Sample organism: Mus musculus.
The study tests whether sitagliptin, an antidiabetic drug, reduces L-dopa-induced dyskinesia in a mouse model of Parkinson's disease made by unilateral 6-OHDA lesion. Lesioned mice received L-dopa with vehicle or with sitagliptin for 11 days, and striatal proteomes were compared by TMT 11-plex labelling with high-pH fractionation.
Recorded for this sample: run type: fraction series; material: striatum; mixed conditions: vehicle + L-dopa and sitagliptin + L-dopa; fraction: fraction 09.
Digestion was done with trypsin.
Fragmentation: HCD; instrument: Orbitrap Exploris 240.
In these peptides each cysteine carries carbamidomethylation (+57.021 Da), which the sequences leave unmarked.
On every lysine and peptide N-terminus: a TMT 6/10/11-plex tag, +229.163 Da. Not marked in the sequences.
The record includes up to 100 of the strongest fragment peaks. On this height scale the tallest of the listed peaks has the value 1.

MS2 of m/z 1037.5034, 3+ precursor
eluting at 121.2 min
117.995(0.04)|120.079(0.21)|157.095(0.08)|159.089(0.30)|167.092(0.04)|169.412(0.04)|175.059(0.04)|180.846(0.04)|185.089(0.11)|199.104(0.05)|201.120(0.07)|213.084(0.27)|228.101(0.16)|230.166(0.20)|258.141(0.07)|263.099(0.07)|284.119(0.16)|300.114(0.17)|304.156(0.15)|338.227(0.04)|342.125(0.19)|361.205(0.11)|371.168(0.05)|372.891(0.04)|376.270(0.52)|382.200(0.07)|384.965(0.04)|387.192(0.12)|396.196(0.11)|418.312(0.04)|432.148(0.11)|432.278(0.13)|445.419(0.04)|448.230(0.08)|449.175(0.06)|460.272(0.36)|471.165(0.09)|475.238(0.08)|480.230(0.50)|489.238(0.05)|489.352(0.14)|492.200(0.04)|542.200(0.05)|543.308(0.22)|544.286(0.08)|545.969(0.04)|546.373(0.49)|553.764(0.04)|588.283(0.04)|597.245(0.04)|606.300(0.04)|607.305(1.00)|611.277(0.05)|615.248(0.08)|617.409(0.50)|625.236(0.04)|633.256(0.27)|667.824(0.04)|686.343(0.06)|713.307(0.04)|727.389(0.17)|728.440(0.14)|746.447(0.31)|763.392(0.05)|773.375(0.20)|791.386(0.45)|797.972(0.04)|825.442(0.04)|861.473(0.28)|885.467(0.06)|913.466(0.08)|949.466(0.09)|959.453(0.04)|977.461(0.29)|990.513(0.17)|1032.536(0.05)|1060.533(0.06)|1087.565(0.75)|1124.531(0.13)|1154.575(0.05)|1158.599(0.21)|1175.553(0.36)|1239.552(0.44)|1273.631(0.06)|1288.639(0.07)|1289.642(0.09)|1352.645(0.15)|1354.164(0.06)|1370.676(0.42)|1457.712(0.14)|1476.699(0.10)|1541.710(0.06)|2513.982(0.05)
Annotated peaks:
120.08	F immonium
157.10	int. PS-CO
159.09	W immonium
185.09	int. PS
201.12	int. LS
213.08	int. PD
230.17	whole tag
258.14	int. GLS
263.10	int. FD
284.12	int. PDA
300.11	int. SPD
342.13	int. PED
361.21	b1
371.17	int. PSW
376.27	y1
432.28	a2
449.18	int. WFD
460.27	b2
471.17	int. PEDE
489.35	y2
542.20	int. PEDEA
543.31	b3-CH4SO
544.29	y8²⁺
546.37	y3
607.31	b3
617.41	y4
625.24	int. PDAPED
633.26	int. PSWFD
686.34	b4-H2O
727.39	b5-CH4SO
728.44	y5-H2O
746.45	y5
763.39	a5
773.38	b5-H2O
791.39	b5
861.47	y6
913.47	b6-CH4SO
949.47	a6
959.45	b6-H2O
977.46	b6
990.51	y7
1060.53	b7-CH4SO
1087.57	y8
1124.53	b7
1158.60	y9
1175.55	b8-CH4SO
1239.55	b8
1273.63	y10
1288.64	b9-CH4SO
1289.64	b9-CH4SO+i
1352.65	b9
1370.68	y11
1457.71	y12
1476.70	b11-CH4SO
What it could be:
1. MVM(+15.99)PSWFDLMGLSPDAPEDEAGIK: 99%
Modified residues: oxidation on M3
Chemical formula: C133[13C]8H218N28[15N]2O42S3
Calculated monoisotopic mass: 3109.5216 Da
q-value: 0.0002
Source protein: Acyl-protein thioesterase 2 (Lypla2, Q9WTL7)
Protein positions: 70-93